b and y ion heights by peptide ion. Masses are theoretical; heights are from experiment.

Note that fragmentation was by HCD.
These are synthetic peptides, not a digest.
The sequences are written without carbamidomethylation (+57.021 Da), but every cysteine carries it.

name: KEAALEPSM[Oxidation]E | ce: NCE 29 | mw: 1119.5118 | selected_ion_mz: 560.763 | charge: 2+
mass	rel. int. %	label
148.060	17	y1
258.145	6	b2
295.096	35	y2
321.676	1	b6 2+
329.182	6	b3
382.128	17	y3
400.219	8	b4
413.719	2	b8 2+
479.181	100	y4
487.237	3	b9 2+
513.303	35	b5
608.223	11	y5
642.346	83	b6
739.398	4	b7
826.430	18	b8
973.466	8	b9
END

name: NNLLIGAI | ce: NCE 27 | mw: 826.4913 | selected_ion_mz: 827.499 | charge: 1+
mass	rel. int. %	label
203.139	1	y2
229.093	31	b2
260.160	2	y3
342.177	100	b3
373.245	3	y4
455.261	64	b4
486.329	5	y5
568.345	10	b5
599.413	2	y6
625.367	4	b6
696.404	6	b7
END

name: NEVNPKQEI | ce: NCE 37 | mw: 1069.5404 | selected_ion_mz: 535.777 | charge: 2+
mass	rel. int. %	label
132.102	26	y1
244.093	100	b2
343.161	31	b3
389.203	13	y3
517.298	23	y4
614.351	67	y5
728.394	10	y6
810.410	5	b7
827.462	5	y7
939.453	5	b8
END